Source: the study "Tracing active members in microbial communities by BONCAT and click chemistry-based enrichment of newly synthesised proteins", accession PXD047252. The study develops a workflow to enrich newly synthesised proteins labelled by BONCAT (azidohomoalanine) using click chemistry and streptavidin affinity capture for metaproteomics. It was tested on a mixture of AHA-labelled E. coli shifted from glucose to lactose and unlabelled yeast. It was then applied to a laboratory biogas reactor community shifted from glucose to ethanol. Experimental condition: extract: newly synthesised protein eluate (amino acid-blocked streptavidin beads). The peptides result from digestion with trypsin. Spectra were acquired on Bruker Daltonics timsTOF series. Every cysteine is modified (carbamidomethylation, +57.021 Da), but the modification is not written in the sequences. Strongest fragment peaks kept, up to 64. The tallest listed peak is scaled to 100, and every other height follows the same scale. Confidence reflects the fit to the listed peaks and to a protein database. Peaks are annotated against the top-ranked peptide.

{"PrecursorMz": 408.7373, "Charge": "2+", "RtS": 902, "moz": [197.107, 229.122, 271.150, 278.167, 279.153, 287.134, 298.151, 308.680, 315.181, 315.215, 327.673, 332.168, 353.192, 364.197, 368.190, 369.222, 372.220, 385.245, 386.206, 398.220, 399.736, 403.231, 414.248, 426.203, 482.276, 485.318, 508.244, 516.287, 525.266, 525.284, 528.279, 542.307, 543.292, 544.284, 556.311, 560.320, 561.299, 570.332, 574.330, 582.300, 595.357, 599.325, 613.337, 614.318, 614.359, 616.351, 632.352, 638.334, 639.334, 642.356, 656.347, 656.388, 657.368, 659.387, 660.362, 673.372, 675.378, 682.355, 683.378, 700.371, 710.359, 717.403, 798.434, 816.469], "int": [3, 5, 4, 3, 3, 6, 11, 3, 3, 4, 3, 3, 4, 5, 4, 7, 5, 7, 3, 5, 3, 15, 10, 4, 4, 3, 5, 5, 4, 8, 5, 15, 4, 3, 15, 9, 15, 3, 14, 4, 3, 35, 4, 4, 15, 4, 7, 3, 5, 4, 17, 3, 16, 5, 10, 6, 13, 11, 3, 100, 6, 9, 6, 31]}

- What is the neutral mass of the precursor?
  Taking the proton mass 1.00728 off the m/z and then multiplying by 2 gives 815.460 Da.

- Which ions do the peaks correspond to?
  403.231 -> y3 +VER | 616.351 -> y5 +GR | 308.680 -> y5++ | 717.403 -> y6 +T | 414.248 -> b4 | 642.356 -> b6 +VE | 287.134 -> y2-NH3 | 386.206 -> y3-NH3 | 542.307 -> y4-NH3 | 599.325 -> y5-NH3 | 700.371 -> y6-NH3 | 614.359 -> a6 | 399.736 -> precursor-H2O++ | 816.469 -> precursor

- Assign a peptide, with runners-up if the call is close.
  VTGRVER
Conf.: 90%

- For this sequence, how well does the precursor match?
  The expected m/z is 408.7380, making the error -1.6 ppm.

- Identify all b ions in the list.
  b4 and b6.

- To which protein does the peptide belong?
  Elongation factor Tu (tufA, P0A6N3, Escherichia coli), residues 228 to 234; number of other genes with the same peptide: 1.